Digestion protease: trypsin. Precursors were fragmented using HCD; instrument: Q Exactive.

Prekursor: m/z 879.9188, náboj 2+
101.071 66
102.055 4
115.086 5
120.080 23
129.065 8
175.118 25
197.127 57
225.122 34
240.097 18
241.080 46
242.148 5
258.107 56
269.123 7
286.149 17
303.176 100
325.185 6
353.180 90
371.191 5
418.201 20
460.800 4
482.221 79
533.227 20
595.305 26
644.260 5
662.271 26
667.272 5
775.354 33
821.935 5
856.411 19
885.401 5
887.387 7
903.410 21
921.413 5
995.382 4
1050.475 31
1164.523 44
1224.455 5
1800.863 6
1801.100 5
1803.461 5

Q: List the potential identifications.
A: (-17.03)-QIQELNFQLEDDQR, almost certain, 99%

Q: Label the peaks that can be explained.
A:
mz,ion
175.118,y1
303.176,y2
418.201,y3
533.227,y4
662.271,y5
775.354,y6
903.410,y7
1050.475,y8
1164.523,y9
225.122,b2
353.180,b3
482.221,b4
595.305,b5
856.411,b7
286.149,y2-NH3
644.260,y5-H2O
885.401,y7-H2O
197.127,a2
325.185,a3
240.097,QE-H2O internal
242.148,IQ internal
258.107,QE internal
371.191,IQE internal
101.071,Q immonium
102.055,E immonium
120.080,F immonium